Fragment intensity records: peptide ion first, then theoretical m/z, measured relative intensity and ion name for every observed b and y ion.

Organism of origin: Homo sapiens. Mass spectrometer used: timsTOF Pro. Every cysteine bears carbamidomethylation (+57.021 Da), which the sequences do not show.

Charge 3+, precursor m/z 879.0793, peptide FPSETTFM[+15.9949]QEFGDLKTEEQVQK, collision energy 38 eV
431.219 / 100 (y7^2+)
760.384 / 88 (y6)
663.298 / 79 (b6)
1037.494 / 78 (y17^2+)
502.298 / 67 (y4)
551.809 / 67 (y9^2+)
1131.499 / 62 (b19^2+)
1152.539 / 58 (y19^2+)
1244.581 / 55 (y21^2+)
861.431 / 51 (y7)
562.251 / 49 (b5)
275.171 / 48 (y2)
957.402 / 45 (b8)
989.526 / 45 (y8)
1088.017 / 38 (y18^2+)
332.160 / 37 (b3)
1067.470 / 33 (b18^2+)
461.203 / 31 (b4)
1214.503 / 27 (b10)
1274.659 / 27 (y11)
810.367 / 14 (b7)
1196.055 / 12 (y20^2+)

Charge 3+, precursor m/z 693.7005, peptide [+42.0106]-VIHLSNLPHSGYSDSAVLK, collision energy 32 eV
844.436 / 100 (y16^2+)
630.815 / 92 (y12^2+)
912.966 / 78 (y17^2+)
517.334 / 70 (y5)
470.243 / 68 (y9^2+)
1026.510 / 66 (y10)
719.393 / 65 (y7)
632.361 / 62 (y6)
260.197 / 62 (y2)
744.378 / 62 (y14^2+)
781.884 / 52 (b14^2+)
910.452 / 51 (b17^2+)
787.894 / 50 (y15^2+)
860.918 / 50 (b16^2+)
392.229 / 48 (b3)
680.854 / 47 (b12^2+)
969.508 / 47 (y18^2+)
505.313 / 46 (b4)
410.240 / 43 (b7^2+)
825.400 / 43 (b15^2+)
570.812 / 40 (b10^2+)
706.388 / 36 (b6)
939.478 / 36 (y9)
819.472 / 33 (b7)
1260.622 / 32 (y12)
592.345 / 20 (b5)
1163.569 / 18 (y11)
527.296 / 8 (b9^2+)

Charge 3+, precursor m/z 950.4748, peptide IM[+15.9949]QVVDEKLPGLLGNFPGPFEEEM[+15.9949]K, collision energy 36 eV
670.368 / 100 (b12^2+)
294.148 / 93 (y2)
1226.540 / 83 (y10)
1340.583 / 73 (y11)
1181.585 / 69 (y21^2+)
726.910 / 68 (b13^2+)
1072.571 / 62 (b9)
934.503 / 59 (b17^2+)
540.239 / 57 (y9^2+)
889.427 / 53 (y16^2+)
488.254 / 52 (b4)
389.185 / 50 (b3)
536.789 / 50 (b9^2+)
613.774 / 49 (y10^2+)
585.315 / 44 (b10^2+)
1079.471 / 43 (y9)
681.276 / 41 (y5)
1132.051 / 34 (y20^2+)
885.977 / 25 (b16^2+)
755.848 / 23 (y13^2+)
831.392 / 21 (b7)
1295.149 / 20 (y23^2+)
552.233 / 10 (y4)

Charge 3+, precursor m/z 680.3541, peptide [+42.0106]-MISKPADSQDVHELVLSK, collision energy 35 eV
769.396 / 100 (y14^2+)
413.245 / 88 (y7^2+)
462.779 / 73 (y8^2+)
436.713 / 53 (b8^2+)
559.381 / 51 (y5)
720.870 / 50 (y13^2+)
627.838 / 49 (y11^2+)
393.197 / 42 (b7^2+)
833.444 / 42 (y15^2+)
688.424 / 38 (y6)
876.960 / 38 (y16^2+)
234.145 / 37 (y2)
1039.578 / 34 (y9)
685.352 / 34 (y12^2+)
872.418 / 32 (b8)
347.229 / 32 (y3)
825.483 / 31 (y7)
446.297 / 28 (y4)
933.502 / 28 (y17^2+)
520.293 / 26 (y9^2+)
797.383 / 17 (b14^2+)
924.551 / 9 (y8)
785.386 / 7 (b7)
1369.696 / 7 (y12)

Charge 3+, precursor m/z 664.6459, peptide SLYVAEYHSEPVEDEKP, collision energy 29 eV
896.407 / 100 (y15^2+)
765.341 / 82 (y13^2+)
814.876 / 58 (y14^2+)
364.187 / 53 (b3)
813.399 / 28 (y7)
201.123 / 23 (b2)
373.208 / 22 (y3)
729.823 / 22 (y12^2+)
942.441 / 21 (y8)
663.335 / 20 (b6)
617.278 / 19 (y5)
1179.532 / 19 (b10)
583.770 / 19 (y10^2+)
665.302 / 18 (y11^2+)
463.255 / 16 (b4)
1029.474 / 7 (y9)
407.203 / 3 (y7^2+)

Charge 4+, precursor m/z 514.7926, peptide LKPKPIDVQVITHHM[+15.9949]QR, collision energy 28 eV
587.272 / 100 (y4)
690.346 / 92 (y11^2+)
825.378 / 88 (y6)
469.735 / 74 (y7^2+)
362.669 / 56 (y5^2+)
724.331 / 53 (y5)
583.298 / 51 (y9^2+)
795.414 / 51 (y13^2+)
564.387 / 50 (b5)
450.213 / 47 (y3)
339.239 / 44 (b3)
907.988 / 44 (y15^2+)
519.269 / 44 (y8^2+)
891.566 / 44 (b8)
632.833 / 43 (y10^2+)
242.186 / 42 (b2)
413.193 / 39 (y6^2+)
877.493 / 39 (b15^2+)
396.753 / 38 (b7^2+)
1019.625 / 38 (b9)
510.316 / 36 (b9^2+)
1037.531 / 34 (y8)
859.462 / 32 (y14^2+)
1264.658 / 30 (y10)
294.140 / 28 (y4^2+)
467.334 / 28 (b4)
746.888 / 27 (y12^2+)
616.392 / 21 (b11^2+)
1165.589 / 20 (y9)
792.498 / 19 (b7)
938.463 / 7 (y7)
1379.685 / 7 (y11)

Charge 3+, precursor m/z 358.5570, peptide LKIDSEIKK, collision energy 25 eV
517.334 / 100 (y4)
686.372 / 78 (b6)
275.208 / 74 (y2)
557.329 / 73 (b5)
832.477 / 62 (y7)
604.366 / 53 (y5)
719.393 / 41 (y6)
388.292 / 33 (y3)

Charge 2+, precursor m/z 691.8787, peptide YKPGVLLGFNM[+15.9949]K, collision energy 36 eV
612.281 / 100 (y5)
408.191 / 93 (y3)
292.166 / 92 (b2)
294.148 / 70 (y2)
771.476 / 68 (b7)
725.365 / 62 (y6)
937.518 / 49 (y8)
658.392 / 48 (b6)
1091.592 / 41 (y10)
555.260 / 35 (y4)
838.449 / 30 (y7)
994.539 / 24 (y9)
545.308 / 23 (b5)

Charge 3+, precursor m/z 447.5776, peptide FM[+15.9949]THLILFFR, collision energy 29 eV
582.340 / 100 (y4)
695.424 / 98 (y5)
469.256 / 70 (y3)
295.111 / 62 (b2)
322.187 / 58 (y2)
523.811 / 45 (y8^2+)
473.287 / 44 (y7^2+)
808.508 / 42 (y6)
646.302 / 35 (b5)
396.159 / 31 (b3)
533.218 / 23 (b4)
945.567 / 22 (y7)
1019.538 / 11 (b8)

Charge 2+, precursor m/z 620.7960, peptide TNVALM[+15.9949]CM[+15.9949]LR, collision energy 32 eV
926.426 / 100 (y7)
595.269 / 97 (y4)
855.389 / 89 (y6)
386.203 / 85 (b4)
216.098 / 84 (b2)
499.287 / 55 (b5)
315.166 / 42 (b3)
742.304 / 42 (y5)
1025.494 / 37 (y8)
435.238 / 26 (y3)
1066.473 / 18 (b9)
288.203 / 17 (y2)
1139.537 / 6 (y9)

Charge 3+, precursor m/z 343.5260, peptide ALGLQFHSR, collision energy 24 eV
546.278 / 100 (y4)
242.150 / 89 (b3)
674.337 / 64 (y5)
262.151 / 48 (y2)
399.210 / 33 (y3)
787.421 / 11 (y6)
844.442 / 9 (y7)

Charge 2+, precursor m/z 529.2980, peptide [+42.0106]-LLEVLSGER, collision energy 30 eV
660.367 / 100 (y6)
561.299 / 58 (y5)
902.494 / 54 (y8)
789.410 / 49 (y7)
448.215 / 36 (y4)
398.229 / 34 (b3)
361.183 / 34 (y3)
497.297 / 34 (b4)
269.186 / 18 (b2)